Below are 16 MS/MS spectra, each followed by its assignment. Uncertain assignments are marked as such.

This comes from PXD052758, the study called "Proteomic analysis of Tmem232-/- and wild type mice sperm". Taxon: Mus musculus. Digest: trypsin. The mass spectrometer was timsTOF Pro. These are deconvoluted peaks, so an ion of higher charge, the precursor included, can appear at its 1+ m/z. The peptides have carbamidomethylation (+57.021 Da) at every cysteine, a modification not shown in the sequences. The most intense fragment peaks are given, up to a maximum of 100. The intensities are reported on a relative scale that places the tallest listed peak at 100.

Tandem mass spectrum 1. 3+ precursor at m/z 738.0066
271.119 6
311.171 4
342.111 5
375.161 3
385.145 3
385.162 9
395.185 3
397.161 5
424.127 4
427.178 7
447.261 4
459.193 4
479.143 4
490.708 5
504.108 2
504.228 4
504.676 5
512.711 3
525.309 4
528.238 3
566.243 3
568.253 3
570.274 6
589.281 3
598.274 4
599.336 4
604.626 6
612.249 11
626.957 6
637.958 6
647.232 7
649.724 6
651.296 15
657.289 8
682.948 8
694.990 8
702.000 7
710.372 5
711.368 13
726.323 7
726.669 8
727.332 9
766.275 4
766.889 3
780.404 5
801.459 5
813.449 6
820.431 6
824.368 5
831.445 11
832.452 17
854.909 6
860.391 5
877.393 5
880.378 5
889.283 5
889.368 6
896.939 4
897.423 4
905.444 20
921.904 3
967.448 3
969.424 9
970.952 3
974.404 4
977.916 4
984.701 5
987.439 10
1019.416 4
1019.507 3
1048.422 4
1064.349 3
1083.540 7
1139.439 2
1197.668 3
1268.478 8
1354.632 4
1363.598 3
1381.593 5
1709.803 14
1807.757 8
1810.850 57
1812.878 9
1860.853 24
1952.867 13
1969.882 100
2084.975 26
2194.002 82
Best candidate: EICTCESHNHILCKPWK
Confidence: 0.90
Precursor error: -2.0 ppm
Order not shown by the fragments: E1-I2, C5-E6, S7-H10, L12-K17
Explained peaks:
ion	m/z
y11++	710.37
y6	831.45
y13++	854.91
y14++	905.44
b10	1268.48
y15-NH3	1952.87
y15	1969.88

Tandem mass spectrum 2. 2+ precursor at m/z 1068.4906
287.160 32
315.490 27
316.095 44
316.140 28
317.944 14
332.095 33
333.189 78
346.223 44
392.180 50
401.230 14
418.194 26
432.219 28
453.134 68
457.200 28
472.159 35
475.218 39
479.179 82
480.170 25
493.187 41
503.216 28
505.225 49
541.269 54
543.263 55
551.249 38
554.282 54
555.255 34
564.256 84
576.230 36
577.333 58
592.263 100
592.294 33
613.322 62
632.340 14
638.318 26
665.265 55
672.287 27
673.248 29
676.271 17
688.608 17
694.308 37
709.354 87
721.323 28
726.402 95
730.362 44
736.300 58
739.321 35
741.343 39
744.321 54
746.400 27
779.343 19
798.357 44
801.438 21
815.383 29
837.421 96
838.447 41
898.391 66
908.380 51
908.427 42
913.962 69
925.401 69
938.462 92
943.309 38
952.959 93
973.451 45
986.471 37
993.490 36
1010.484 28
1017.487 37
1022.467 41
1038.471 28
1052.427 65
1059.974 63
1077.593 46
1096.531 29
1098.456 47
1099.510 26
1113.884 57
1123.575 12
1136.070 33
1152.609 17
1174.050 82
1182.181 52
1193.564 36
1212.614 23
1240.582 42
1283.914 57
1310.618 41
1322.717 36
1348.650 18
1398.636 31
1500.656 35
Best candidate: YAEDIFGEICTQASAFASR
Confidence: 0.99
Precursor error: +1.7 ppm
Order not shown by the fragments: Y1-D4, G7-E8, S14-F16, A17-R19
Explained peaks:
ion	m/z
y3	333.19
b4	479.18
int EDIF	505.23
b5	592.26
y6	638.32
y7	709.35
b6-H2O	721.32
b6	739.32
y8	837.42
b8	925.40
y9	938.46
a9	1010.48
b9	1038.47
p-NH3++	1059.97
y11-H2O	1193.56

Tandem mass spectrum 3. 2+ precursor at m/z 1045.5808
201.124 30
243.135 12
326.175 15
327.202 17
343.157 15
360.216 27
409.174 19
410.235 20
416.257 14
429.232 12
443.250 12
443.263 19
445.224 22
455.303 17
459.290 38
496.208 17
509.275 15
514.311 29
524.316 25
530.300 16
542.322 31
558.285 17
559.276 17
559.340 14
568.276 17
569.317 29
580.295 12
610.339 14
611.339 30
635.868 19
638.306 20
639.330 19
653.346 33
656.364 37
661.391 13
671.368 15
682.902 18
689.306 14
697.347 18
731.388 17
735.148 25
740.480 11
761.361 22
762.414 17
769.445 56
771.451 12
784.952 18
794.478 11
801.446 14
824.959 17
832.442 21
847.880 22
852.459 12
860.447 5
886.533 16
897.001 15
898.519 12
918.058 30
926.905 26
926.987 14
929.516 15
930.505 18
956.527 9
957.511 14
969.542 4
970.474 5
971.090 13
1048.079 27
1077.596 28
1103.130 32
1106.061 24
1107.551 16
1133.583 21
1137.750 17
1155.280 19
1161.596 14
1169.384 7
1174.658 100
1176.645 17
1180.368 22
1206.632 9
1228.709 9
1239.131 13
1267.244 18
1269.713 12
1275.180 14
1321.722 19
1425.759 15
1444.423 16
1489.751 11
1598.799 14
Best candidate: SLLEVNLFPQETLFLQAK
Confidence: 0.90
Precursor error: +0.5 ppm
Order not shown by the fragments: S1-L2, L3-E4, Q10-F14, L15-K18
Explained peaks:
ion	m/z
b2	201.12
int VNL	327.20
b4	443.25
y4	459.29
b5-H2O	524.32
y9-H2O++	530.30
b5	542.32
b6-NH3	639.33
b6	656.36
b7	769.45
b8-H2O	898.52
y9	1077.60
y10	1174.66
y11	1321.72

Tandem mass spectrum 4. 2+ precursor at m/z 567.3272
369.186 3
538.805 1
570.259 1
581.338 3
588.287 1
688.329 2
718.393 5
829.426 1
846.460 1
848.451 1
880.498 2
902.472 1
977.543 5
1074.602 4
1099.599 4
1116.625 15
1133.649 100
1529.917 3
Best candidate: RPDVLHQLR
Confidence: 0.90
Precursor error: -5.9 ppm
Order not shown by the fragments: V4-L5, L8-R9
Explained peaks:
ion	m/z
b3	369.19
b5	581.34
b6	718.39
b7-NH3	829.43
b7	846.46
y7	880.50
y8	977.54
p	1133.65

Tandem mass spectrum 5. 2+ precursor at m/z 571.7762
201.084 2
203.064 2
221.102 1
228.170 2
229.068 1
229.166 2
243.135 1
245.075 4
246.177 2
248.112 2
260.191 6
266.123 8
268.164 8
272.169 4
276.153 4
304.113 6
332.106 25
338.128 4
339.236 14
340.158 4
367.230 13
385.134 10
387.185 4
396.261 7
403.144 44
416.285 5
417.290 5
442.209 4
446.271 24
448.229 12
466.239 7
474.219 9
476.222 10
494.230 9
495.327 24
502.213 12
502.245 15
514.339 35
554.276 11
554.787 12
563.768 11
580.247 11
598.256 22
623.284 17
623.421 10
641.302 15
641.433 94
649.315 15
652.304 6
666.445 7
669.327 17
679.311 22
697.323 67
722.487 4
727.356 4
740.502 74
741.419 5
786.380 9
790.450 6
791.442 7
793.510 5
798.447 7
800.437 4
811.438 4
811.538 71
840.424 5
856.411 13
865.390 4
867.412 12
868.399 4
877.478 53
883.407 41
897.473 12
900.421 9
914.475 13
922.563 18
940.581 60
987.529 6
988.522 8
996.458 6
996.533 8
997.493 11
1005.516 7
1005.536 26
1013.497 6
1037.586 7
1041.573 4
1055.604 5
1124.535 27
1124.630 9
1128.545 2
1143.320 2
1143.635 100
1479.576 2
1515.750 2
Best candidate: ELNHFPEEK
Confidence: 0.90
Precursor error: -2.2 ppm
Order not shown by the fragments: P6-E7
Explained peaks:
ion	m/z
b2	243.14
y2	276.15
y3-H2O	387.19
y7-NH3++	442.21
a4	466.24
b4-H2O	476.22
b4	494.23
y4	502.25
b5-H2O	623.28
b5	641.30
y5	649.32
y6	786.38
b7	867.41
y7-NH3	883.41
y7	900.42
b8	996.46
y8	1013.50

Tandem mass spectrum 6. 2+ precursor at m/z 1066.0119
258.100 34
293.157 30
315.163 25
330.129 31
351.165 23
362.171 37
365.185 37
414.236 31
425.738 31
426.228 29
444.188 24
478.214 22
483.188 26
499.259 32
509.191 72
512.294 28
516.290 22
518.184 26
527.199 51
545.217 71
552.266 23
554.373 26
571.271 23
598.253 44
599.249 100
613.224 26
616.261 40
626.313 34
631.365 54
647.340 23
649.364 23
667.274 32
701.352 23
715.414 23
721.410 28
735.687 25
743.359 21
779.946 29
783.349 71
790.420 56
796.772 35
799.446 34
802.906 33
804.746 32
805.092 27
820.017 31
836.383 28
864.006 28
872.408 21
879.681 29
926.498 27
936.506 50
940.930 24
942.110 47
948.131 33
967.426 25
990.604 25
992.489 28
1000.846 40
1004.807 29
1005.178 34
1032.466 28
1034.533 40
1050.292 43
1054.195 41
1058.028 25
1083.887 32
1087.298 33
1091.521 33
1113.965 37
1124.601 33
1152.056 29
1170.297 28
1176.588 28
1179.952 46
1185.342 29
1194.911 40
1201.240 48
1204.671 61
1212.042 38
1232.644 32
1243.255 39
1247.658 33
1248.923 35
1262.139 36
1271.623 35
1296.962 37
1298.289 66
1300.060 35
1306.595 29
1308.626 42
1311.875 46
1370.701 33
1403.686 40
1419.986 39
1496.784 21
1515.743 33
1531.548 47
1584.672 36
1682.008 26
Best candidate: [Gln->pyro-Glu]-QSGSTTALPLYFVGLYCDR
Confidence: 0.60
Could also be: something unlisted [0.40]
Explained peaks:
ion	m/z
b6-H2O	527.20
b6	545.22
b7-H2O	598.25
b7	616.26
y6	783.35
y12	1515.74

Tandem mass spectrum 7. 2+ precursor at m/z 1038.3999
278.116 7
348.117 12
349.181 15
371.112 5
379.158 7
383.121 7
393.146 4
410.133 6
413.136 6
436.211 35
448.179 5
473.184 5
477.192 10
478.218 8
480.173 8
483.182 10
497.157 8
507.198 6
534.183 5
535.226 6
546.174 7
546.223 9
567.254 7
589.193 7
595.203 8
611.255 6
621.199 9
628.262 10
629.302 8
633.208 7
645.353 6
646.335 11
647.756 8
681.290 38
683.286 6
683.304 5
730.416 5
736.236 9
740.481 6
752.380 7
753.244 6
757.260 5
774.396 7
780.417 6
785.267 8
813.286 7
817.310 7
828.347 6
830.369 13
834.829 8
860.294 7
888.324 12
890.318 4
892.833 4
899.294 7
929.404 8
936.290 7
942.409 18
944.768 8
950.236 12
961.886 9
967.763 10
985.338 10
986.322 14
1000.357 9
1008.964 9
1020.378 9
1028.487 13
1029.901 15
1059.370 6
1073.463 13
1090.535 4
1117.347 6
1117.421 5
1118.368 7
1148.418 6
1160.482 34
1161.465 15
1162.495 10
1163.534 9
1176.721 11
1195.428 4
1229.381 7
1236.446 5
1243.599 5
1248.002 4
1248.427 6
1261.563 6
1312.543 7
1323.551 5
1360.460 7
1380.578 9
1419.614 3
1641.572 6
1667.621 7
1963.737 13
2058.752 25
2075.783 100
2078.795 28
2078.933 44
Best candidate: GGYMDDGGYSMNFNMSSSR
Confidence: 0.99
Precursor error: +1.6 ppm
Order not shown by the fragments: G1-Y3, D5-G7, S17-R19
Explained peaks:
ion	m/z
b3	278.12
y3	349.18
int MSSS	393.15
y4	436.21
int MNFN	507.20
y5	567.25
b6-H2O	621.20
y6	681.29
b8	753.24
y8	942.41
b10-H2O	985.34
p-NH3++	1029.90
y9	1073.46
y10	1160.48
b12	1248.43
y11	1323.55
y12	1380.58
y15	1667.62
p	2075.78

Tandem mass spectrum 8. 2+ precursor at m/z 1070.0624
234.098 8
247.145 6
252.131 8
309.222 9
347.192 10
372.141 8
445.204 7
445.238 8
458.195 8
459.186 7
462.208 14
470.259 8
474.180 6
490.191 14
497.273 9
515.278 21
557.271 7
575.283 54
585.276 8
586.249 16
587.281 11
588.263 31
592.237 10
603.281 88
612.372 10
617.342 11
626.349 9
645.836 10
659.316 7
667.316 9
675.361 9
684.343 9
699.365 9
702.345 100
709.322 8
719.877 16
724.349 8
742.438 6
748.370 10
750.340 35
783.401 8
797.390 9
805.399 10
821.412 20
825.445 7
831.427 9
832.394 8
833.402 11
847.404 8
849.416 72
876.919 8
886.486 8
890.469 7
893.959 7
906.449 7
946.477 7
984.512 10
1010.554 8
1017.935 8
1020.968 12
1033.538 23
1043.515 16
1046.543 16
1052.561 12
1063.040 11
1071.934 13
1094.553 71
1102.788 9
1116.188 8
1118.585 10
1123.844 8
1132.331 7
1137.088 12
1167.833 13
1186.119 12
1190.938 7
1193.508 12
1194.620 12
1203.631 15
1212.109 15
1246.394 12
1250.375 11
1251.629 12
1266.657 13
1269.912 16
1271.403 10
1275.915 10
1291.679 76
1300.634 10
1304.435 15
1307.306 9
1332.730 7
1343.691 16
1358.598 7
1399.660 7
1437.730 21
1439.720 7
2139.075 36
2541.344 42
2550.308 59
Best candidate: TMEQIVFPVPSICEFLTK
Confidence: 0.90
Precursor error: +14.5 ppm
Order not shown by the fragments: T1-Q4, P10-I12, C13-K18
Explained peaks:
ion	m/z
int EQIV	470.26
b4	490.19
a5	575.28
b5-H2O	585.28
b5-NH3	586.25
b5	603.28
y11++	645.84
b6-H2O	684.34
b6	702.35
y6	797.39
y14++	825.45
b7-NH3	832.39
b7	849.42
b8	946.48
y9	1094.55
y12	1437.73
p	2139.08

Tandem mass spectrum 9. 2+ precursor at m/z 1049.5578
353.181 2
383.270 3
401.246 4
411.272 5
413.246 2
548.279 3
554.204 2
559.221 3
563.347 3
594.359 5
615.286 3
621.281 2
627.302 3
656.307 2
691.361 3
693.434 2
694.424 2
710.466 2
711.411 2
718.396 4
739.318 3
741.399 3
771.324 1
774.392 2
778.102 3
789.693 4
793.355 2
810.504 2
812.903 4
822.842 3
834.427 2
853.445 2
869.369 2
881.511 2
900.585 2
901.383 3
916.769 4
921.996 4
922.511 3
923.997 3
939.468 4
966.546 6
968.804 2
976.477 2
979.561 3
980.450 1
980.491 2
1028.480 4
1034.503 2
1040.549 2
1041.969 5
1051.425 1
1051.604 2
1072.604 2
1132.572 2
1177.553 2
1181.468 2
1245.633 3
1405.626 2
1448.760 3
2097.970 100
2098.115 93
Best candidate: [Acetyl]-AAAPLKVCIVGSGNWGSAVAK
Confidence: 0.90
Precursor error: -1.5 ppm
Order not shown by the fragments: A1-A3, L5-K6, V10-G11, S12-N14, W15-K21
Explained peaks:
ion	m/z
b4	353.18
b6	594.36
b7	693.43
y7	718.40
b8	853.45
y18++	922.00
b9	966.55
y10	976.48
p-H2O++	1040.55
y12	1132.57
p	2098.12

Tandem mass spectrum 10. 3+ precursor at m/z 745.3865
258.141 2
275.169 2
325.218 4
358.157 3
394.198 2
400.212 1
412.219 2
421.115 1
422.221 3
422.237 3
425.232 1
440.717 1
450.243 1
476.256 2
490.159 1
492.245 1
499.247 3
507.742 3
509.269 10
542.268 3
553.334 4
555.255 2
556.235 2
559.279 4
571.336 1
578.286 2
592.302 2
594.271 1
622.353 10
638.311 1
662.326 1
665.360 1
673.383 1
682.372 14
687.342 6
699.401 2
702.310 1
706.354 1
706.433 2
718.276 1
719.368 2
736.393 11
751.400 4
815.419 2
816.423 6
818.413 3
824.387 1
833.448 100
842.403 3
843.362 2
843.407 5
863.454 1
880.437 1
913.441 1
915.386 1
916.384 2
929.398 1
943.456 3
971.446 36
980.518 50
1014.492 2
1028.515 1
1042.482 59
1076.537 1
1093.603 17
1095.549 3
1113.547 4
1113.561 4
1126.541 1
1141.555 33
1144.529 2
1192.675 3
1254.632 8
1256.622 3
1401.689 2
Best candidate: KPVDIECEAVLFPNISFQK
Confidence: 0.99
Precursor error: -3.4 ppm
Order not shown by the fragments: K1-V3, D4-I5, Q18-K19
Explained peaks:
ion	m/z
y2-NH3	258.14
y2	275.17
b3	325.22
int DIE	358.16
int PNIS	412.22
y3	422.24
int ECEA	490.16
y4-NH3	492.25
y4	509.27
b5	553.33
y5	622.35
b6-NH3	665.36
b6	682.37
int PNISFQ	687.34
y6-NH3	719.37
y6	736.39
y7-NH3	816.42
b7-H2O	824.39
y7	833.45
b7	842.40
b15++	863.45
a8	943.46
b8	971.45
y8	980.52
a9	1014.49
b9	1042.48
y9	1093.60
a10	1113.56
b10	1141.56
y10	1192.68
b11	1254.63
b12	1401.69

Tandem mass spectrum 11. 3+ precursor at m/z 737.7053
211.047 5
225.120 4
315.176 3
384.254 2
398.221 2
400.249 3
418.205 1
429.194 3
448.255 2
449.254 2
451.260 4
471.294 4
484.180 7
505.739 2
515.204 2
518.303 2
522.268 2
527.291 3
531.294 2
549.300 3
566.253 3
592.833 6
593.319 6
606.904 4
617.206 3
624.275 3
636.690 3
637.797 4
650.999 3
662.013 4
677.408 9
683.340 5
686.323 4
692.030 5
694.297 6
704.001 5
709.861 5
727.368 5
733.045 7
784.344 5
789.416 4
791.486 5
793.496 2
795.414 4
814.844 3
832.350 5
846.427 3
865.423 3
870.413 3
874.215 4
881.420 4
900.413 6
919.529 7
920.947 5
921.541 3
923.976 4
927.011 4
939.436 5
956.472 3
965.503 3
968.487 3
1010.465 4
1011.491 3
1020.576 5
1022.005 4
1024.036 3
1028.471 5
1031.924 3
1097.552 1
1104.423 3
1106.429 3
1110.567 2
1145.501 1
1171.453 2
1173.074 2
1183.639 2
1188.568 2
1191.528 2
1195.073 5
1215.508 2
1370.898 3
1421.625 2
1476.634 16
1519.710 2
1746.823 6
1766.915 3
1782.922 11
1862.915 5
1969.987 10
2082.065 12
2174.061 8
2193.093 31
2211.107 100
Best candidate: ELGEHGLYEYTELKTVAMK
Confidence: 0.99
Precursor error: +0.5 ppm
Order not shown by the fragments: L2-G3, G6-E9, A17-K19
Explained peaks:
ion	m/z
b2-H2O	225.12
b4	429.19
y4	448.26
y8-H2O++	451.26
b9-H2O++	505.74
y5-H2O	531.29
y5	549.30
b5	566.25
b11-H2O++	637.80
y6	677.41
b8-H2O	881.42
y8	919.53
y16++	956.47
b9-H2O	1010.47
y9	1020.58
b9	1028.47
y10	1183.64
b10	1191.53
b12	1421.63
b15-NH3	1746.82
y15	1782.92
b16	1862.92
y18	2082.07
p	2211.11

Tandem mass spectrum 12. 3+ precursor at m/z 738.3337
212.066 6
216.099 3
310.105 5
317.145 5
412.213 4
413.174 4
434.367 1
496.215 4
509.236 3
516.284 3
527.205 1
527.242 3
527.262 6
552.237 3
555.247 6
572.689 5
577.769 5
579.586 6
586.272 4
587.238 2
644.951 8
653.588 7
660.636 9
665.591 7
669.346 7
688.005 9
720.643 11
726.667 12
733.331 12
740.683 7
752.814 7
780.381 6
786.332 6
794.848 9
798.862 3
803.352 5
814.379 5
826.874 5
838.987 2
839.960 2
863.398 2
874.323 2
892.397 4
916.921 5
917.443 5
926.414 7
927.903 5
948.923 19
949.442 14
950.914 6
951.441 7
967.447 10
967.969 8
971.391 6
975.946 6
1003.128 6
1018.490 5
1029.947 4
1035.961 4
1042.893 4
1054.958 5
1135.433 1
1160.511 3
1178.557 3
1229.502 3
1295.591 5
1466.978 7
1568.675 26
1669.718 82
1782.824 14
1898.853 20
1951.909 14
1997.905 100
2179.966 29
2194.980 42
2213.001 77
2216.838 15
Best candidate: SQTNLTDCPFHDQPHLM[Oxidation]R
Confidence: 0.90
Precursor error: +0.1 ppm
Order not shown by the fragments: S1-Q2, D7-Q13, P14-R18
Explained peaks:
ion	m/z
b2	216.10
b3	317.15
b4-H2O	413.17
b5-NH3	527.24
y5	669.35
y6-NH3	780.38
y15++	948.92
y17-NH3++	1054.96
y9-H2O	1178.56
y12	1568.68
y13	1669.72
y14	1782.82
y16	1997.91

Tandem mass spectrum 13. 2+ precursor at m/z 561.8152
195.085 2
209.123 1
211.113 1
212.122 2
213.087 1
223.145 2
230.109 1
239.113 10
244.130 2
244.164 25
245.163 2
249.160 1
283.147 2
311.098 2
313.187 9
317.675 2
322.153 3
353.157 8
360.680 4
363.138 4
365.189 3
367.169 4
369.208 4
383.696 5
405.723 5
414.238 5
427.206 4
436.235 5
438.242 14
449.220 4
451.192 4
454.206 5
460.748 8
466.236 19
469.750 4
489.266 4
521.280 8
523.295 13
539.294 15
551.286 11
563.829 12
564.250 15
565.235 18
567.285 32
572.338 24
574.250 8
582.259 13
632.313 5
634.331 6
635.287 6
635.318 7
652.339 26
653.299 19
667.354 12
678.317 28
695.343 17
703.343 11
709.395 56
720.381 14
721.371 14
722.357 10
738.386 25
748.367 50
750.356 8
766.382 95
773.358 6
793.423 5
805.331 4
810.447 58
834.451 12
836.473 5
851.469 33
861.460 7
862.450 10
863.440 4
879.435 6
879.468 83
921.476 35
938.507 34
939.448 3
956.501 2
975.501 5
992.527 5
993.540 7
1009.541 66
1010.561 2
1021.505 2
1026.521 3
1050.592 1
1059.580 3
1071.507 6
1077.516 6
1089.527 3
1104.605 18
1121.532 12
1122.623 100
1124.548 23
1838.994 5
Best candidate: LAQTHTNIPK
Confidence: 0.99
Precursor error: -3.1 ppm
Order not shown by the fragments: P9-K10
Explained peaks:
ion	m/z
int TH	239.11
y2	244.16
b3	313.19
int HTN	353.16
int QTH	367.17
b7++	383.70
y7++	405.72
b4	414.24
int THTN	454.21
y8-H2O++	460.75
int HTNI	466.24
y8++	469.75
a5	523.30
b5	551.29
y5	572.34
b6-H2O	634.33
b6-NH3	635.32
b6	652.34
y6	709.40
a7	738.39
b7-H2O	748.37
b7	766.38
y7-NH3	793.42
y7	810.45
a8	851.47
b8-H2O	861.46
b8-NH3	862.45
b8	879.47
y8-NH3	921.48
y8	938.51
y9-NH3	992.53
y9	1009.54
p	1122.62

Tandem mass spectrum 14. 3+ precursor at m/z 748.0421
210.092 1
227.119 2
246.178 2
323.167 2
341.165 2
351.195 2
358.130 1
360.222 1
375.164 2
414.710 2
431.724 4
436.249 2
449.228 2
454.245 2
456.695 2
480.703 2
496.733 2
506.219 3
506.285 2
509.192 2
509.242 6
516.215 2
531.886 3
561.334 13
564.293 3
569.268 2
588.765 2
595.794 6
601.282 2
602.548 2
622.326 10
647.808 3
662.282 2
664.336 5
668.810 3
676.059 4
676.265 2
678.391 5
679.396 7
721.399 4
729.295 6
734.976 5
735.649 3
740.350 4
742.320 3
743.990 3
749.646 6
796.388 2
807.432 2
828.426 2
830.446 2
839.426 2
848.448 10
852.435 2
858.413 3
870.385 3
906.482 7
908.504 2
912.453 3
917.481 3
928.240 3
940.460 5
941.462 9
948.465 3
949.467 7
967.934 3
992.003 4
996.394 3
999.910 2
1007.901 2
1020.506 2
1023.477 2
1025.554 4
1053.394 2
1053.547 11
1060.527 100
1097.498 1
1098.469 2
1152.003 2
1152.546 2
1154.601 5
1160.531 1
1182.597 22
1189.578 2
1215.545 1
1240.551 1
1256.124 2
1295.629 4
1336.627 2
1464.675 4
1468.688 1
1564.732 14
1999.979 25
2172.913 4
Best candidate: NKPPQLPMFEPDSAEPIFGK
Confidence: 0.90
Precursor error: -4.2 ppm
Order not shown by the fragments: N1-K2, P3-L6, P7-M8, P11-D12, S13-E15, P16-K20
Explained peaks:
ion	m/z
b3-NH3	323.17
y5	561.33
b6	678.39
y8-H2O	830.45
y8	848.45
b8	906.48
a9	1025.55
b9	1053.55
y10	1060.53
a10	1154.60
b10	1182.60
y11	1189.58
y12	1336.63
b13-NH3	1464.68
y14	1564.73
y18	1999.98

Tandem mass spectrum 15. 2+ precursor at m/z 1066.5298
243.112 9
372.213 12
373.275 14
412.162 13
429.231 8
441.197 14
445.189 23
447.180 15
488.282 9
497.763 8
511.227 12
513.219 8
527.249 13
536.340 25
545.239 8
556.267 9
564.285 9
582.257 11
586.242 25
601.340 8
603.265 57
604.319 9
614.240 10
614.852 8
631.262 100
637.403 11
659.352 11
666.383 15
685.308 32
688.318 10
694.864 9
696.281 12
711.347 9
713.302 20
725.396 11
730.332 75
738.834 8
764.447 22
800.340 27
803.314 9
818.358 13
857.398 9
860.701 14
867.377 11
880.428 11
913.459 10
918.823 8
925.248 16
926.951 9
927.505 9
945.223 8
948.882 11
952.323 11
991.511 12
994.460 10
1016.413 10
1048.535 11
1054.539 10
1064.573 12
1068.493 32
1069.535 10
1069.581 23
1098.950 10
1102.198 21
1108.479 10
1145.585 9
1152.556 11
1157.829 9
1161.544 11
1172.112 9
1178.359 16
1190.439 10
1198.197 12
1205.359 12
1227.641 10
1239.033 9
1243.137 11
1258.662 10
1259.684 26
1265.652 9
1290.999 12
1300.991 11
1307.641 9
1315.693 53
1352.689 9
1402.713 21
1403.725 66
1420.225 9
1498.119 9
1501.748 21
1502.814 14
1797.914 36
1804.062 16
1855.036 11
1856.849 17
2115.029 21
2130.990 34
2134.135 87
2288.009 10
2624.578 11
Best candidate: AMNQWVSGPAYYVEYLIK
Confidence: 0.99
Precursor error: +0.1 ppm
Order not shown by the fragments: A1-Q4, P9-Y11, V13-E14, L16-K18
Explained peaks:
ion	m/z
y3	373.28
b4	445.19
y4	536.34
a5	603.27
b5-NH3	614.24
b5	631.26
b6-NH3	713.30
b6	730.33
y6	764.45
b7-NH3	800.34
y7	927.51
y10	1258.66
y11	1315.69
y12	1402.71
y15-H2O	1797.91

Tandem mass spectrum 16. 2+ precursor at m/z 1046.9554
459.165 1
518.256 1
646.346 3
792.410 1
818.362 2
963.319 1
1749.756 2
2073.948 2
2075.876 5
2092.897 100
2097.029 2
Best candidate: DLDDMEDENEQLKQENK
Confidence: 0.90
Precursor error: +2.9 ppm
Order not shown by the fragments: D1-D3, M5-E8, N9-L12, Q14-K17
Explained peaks:
ion	m/z
b4	459.17
y4	518.26
y5	646.35
b8	963.32
y14	1749.76
p	2092.90